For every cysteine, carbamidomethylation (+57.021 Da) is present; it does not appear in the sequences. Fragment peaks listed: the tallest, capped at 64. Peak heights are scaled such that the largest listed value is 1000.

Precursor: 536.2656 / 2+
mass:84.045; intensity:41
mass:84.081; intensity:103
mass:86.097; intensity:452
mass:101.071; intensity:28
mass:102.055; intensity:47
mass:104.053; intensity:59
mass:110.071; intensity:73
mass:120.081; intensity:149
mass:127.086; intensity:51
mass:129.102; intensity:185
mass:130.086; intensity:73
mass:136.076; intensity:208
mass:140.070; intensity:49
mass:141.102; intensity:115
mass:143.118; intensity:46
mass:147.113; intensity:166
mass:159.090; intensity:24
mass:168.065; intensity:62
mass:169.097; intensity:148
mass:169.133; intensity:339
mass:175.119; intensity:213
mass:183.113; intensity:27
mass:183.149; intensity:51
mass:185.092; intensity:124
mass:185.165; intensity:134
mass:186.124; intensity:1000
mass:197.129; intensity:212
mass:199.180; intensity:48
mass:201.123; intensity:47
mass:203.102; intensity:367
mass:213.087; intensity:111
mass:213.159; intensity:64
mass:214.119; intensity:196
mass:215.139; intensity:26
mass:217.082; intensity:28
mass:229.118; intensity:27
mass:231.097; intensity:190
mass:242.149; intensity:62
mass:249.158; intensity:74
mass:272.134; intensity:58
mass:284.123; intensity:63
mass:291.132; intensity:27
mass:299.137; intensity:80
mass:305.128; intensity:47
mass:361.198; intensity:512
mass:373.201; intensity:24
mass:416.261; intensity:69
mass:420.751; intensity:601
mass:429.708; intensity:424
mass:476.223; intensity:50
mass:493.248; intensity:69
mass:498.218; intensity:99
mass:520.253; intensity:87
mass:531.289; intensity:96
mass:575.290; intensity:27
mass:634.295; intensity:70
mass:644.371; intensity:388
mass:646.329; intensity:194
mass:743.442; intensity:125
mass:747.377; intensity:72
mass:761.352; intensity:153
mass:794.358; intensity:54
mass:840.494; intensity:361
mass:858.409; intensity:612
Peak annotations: 175.12 -> y1, 361.20 -> y2, 476.22 -> y3, 575.29 -> y4, 646.33 -> y5, 761.35 -> y6, 858.41 -> y7, 429.71 -> y7++, 214.12 -> b2, 186.12 -> a2, 284.12 -> internal-PDA, 498.22 -> internal-PDAVD, 159.09 -> imm W
Matches:
* NVPDAVDWR, very strong, 99%
Monoisotopic mass: 1070.5145 Da
Precursor mass error: +2.0 ppm
Intensity explained: 36%
Protein: Uncharacterized protein (PSYICH_LOCUS2108, A0A9P0G7K0)
Position in protein: 112-120
Measured neutral mass: 1070.517 Da
Cleavage: one end was not made by the enzyme

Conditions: In terms of species, the sample is from Psylliodes chrysocephalus. Sample details: material: whole body, adult females (pool of 4). Enzyme used for proteolysis: trypsin. Fragment spectra were generated by HCD and measured on Q Exactive.